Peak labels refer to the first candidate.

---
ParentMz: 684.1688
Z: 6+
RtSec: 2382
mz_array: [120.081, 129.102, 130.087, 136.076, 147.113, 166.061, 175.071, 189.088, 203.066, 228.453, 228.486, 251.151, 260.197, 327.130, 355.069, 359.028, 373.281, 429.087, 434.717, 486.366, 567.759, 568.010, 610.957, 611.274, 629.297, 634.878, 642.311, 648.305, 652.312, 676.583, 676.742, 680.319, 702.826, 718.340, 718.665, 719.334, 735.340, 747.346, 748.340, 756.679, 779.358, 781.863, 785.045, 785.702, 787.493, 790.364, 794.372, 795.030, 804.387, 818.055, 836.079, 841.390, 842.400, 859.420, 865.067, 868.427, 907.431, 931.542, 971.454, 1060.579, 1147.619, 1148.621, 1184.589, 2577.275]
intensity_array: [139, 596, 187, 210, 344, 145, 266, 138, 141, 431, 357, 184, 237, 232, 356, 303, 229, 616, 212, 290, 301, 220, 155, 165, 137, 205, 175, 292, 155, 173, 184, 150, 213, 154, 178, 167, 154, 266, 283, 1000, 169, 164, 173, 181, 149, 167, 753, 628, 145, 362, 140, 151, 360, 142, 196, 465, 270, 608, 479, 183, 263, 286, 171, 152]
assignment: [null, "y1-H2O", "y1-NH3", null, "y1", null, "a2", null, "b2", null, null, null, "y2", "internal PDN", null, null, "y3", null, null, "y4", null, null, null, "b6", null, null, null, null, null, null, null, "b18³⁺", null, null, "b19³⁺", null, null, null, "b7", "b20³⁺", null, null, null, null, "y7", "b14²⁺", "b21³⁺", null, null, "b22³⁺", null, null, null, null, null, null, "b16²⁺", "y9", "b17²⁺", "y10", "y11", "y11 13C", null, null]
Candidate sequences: {"DSGTLHHPHHHHSVPHQPDNLAASNTQSEGSDSVILLK": "firm, 99%"}
Modified residues: none
Chemical formula: C174H267N57O59
Calculated mass: 4098.9645 Da
Error: +1.1 ppm
Explained intensity: 46%
Backbone bonds with an ion: 19 of 37
Protein's organism: Homo sapiens
Order not shown by the fragments: D1-S2, G3-H6, P8-V14, P15-H16, A23-Q27, G30-S31, D32-V34

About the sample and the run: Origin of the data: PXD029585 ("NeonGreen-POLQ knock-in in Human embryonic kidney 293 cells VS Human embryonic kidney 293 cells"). Species of origin: Homo sapiens. Nuclear extracts (5 mg) immunoprecipitated with mNeonGreen-Trap magnetic agarose beads, on-bead trypsin/LysC digestion, C18 StageTip desalting; label-free nanoLC-MS/MS on Orbitrap Exploris 480. Recorded for this sample: strain: HEK-293T; material: nuclear extract; extract: mNeonGreen-Trap immunoprecipitation. Protein digestion was performed with trypsin. The fragmentation method was HCD, and the measurements were made on Orbitrap Exploris 480.